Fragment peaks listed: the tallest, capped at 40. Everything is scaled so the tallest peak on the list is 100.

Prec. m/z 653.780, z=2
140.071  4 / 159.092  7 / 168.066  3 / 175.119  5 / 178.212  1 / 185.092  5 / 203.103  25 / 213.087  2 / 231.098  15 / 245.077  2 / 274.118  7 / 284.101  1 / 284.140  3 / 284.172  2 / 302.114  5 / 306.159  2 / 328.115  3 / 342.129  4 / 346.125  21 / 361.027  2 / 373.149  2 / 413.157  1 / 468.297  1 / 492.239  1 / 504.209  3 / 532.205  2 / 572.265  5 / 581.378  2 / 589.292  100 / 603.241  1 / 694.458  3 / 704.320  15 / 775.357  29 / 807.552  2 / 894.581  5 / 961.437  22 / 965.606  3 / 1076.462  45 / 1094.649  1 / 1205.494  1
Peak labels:
159.092 → imm(W)
175.119 → y1
203.103 → a2
213.087 → b2-H2O
231.098 → b2
245.077 → int. ED
274.118 → int. DW-CO
284.140 → int. PW
302.114 → int. DW
306.159 → y2
328.115 → b3-H2O
346.125 → b3
373.149 → int. DWA
492.239 → y3
504.209 → a4
532.205 → b4
572.265 → y4-NH3
589.292 → y4
603.241 → b5
704.320 → y5
775.357 → y6
961.437 → y7
1076.462 → y8
Sequence: TEDWADPWMR, near certain, 99%
Modifications: none
Formula: C58H79N15O18S
Theoretical neutral mass: 1305.5448 Da
Share of listed intensity explained: 89%
Cleavages seen: 8 of 9
Protein: Zinc finger CCCH domain-containing protein 18 (LOC113501129, A0A7E5WBB9)
Residues: 647-656
Order not fixed by the main ion series: T1-E2

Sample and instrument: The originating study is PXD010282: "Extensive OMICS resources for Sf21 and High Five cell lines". The study's record names Spodoptera frugiperda and Trichoplusia ni. Recorded for this sample: strain: High Five; material: cells; extract: tryptic peptides, high pH reversed-phase prefractionated; method: MaxQuant Andromeda peak list, HCD FTMS. Peptides were produced with trypsin as the protease. Fragment peaks have been charge-reduced to 1+ wherever their charge could be determined.